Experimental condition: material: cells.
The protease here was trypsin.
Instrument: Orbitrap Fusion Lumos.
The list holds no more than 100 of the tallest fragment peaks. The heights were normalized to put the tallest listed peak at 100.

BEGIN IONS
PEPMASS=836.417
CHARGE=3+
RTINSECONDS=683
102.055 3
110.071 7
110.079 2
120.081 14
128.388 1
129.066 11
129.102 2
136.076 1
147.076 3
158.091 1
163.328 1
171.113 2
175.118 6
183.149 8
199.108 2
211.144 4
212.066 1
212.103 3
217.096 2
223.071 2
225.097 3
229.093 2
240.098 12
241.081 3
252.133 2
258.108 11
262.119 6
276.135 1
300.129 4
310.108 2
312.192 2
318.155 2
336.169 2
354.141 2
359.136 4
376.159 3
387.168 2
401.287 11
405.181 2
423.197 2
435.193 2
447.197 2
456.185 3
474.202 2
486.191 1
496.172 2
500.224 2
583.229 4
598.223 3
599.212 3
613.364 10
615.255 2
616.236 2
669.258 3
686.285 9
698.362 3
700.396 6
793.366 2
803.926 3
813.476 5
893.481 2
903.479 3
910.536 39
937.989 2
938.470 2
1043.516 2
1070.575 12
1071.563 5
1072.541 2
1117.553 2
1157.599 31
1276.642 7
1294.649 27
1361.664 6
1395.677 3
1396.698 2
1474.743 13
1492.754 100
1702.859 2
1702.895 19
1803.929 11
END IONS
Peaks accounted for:
  175.118 y(1) +R
  401.287 y(3) +LI
  613.364 y(5) +PD
  700.396 y(6) +S
  813.476 y(7) +L
  910.536 y(8) +P
  1070.575 y(9) +C(cam)
  1157.599 y(10) +S
  1294.649 y(11) +H
  1395.677 y(12) +T
  698.362 y(12) 2+
  1492.754 y(13) +P
  1702.895 y(15) +PI
  1803.929 y(16) +T
  937.989 y(17) 2+ +A
  258.108 b(2) +EQ
  405.181 b(3) +F
  158.091 y(1)-NH3
  1276.642 y(11)-H2O
  1474.743 y(13)-H2O
  893.481 y(16)-H2O 2+
  1043.516 y(19)-NH3 2+
  240.098 b(2)-H2O
  241.081 b(2)-NH3
  387.168 b(3)-H2O
  615.255 b(5)-H2O
  616.236 b(5)-NH3
  686.285 b(6)-H2O
  102.055 a(1)
  171.113 int(TP-CO)
  183.149 int(PI-CO)
  199.108 int(TP)
  211.144 int(PI)
  225.097 int(HS)
  229.093 int(NN)
  262.119 int(FN)
  276.135 int(QF)
  300.129 int(NNA)
  312.192 int(TPI)
  376.159 int(FNN)
  423.197 int(PTHS)
  447.197 int(FNNA)
  583.229 int(PTHSC(cam))
  110.071 immonium H
  120.081 immonium F
Top hit: EQFNNATPIPTHSC(cam)PLSPDLIR [near certain]
Modifications: carbamidomethylation on C14; Theoretical neutral mass: 2506.2275 Da; Share of listed intensity explained: 82%; Precursor neutral mass: 2506.229 Da; Order taken from the database: E1-Q2, P8-I9, P18-D19